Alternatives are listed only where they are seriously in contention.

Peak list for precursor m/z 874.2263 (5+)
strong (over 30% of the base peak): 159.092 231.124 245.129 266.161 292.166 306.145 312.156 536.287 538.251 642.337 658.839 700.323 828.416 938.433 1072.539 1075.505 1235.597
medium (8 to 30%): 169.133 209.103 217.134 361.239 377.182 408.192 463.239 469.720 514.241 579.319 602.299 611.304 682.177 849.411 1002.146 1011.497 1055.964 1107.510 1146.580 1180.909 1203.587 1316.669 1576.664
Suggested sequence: KHAAYAWPFYKPVDVEALGLHDYC(triox)DIIKHPM(ox)DMSTIK (prob. 30%)
Measured neutral mass: 4366.095 Da
Peak identities:
ion	m/z
imm W	159.092
int HA	209.103
int PF-CO	217.134
int PF	245.129
b2	266.161
int YK	292.166
int AAY	306.145
int PVD	312.156
y3	361.239
int AAYA	377.182
int PFY	408.192
b8++	463.239
y8++	469.720
int PFYK	536.287
y9++	538.251
y5	579.319
y10++	602.299
int PVDVEA	611.304
b6	642.337
y11++	658.839
b7	828.416
y8	938.433
y26+++	1002.146
y9-CH4SO	1011.497
y17++	1055.964
b9	1072.539
y9	1075.505
y10	1203.587
b10	1235.597
y11	1316.669

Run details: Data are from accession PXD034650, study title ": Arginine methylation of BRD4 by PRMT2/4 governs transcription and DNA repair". Origin (species): Homo sapiens. Sample details: strain: HEK293T; material: Myc-BRD4 immunoprecipitate gel band; genotype: overexpression of Myc-BRD4. The digesting enzyme was trypsin. Recorded with HCD fragmentation (instrument: Orbitrap Fusion Lumos).